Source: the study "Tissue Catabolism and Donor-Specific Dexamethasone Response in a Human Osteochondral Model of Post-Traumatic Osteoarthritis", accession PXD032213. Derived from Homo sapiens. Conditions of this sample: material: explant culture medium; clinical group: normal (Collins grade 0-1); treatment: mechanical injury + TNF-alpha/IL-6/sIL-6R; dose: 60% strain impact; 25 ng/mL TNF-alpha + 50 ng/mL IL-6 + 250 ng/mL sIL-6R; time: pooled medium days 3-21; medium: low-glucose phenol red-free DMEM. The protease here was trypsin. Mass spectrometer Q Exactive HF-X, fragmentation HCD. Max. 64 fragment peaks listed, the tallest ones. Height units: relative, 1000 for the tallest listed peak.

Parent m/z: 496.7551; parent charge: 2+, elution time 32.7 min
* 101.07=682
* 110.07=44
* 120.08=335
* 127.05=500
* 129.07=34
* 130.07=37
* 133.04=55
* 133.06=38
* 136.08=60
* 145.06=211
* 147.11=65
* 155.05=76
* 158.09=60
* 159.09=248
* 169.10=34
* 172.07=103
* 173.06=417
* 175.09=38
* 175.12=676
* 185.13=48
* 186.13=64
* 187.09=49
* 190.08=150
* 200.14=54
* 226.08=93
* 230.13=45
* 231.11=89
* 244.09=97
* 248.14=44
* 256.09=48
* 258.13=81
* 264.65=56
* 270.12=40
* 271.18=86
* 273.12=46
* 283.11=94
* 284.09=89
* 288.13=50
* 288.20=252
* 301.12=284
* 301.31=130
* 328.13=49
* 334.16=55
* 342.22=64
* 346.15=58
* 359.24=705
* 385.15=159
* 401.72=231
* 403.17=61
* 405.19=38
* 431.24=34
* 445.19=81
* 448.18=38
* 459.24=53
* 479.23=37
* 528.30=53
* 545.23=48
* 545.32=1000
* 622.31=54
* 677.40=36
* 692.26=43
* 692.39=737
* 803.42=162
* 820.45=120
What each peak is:
y1	175.12
y2	288.20
y3	359.24
y4	545.32
y5	692.39
b2	172.07
b3	301.12
y1-NH3	158.09
y2-NH3	271.18
y3-NH3	342.22
y4-NH3	528.30
y4-NH3^2	264.65
y6-H2O	803.42
y7-H2O^2	459.24
b2-NH3	155.05
b3-H2O	283.11
b3-NH3	284.09
a3	273.12
AI internal	185.13
NE-H2O internal	226.08
WA-CO internal	230.13
NE internal	244.09
WA internal	258.13
FW internal	334.16
FWA internal	405.19
Imm-F	120.08
Imm-W	159.09
Leading candidate: GNEFWAIR
Estimated confidence: 99%
Modified residues: none
Molecular formula: C46H65N13O12
Mass error: +8.1 ppm
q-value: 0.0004
Taxon: Homo sapiens
Measured neutral mass: 991.496 Da
Order not fixed by the main ion series: G1-N2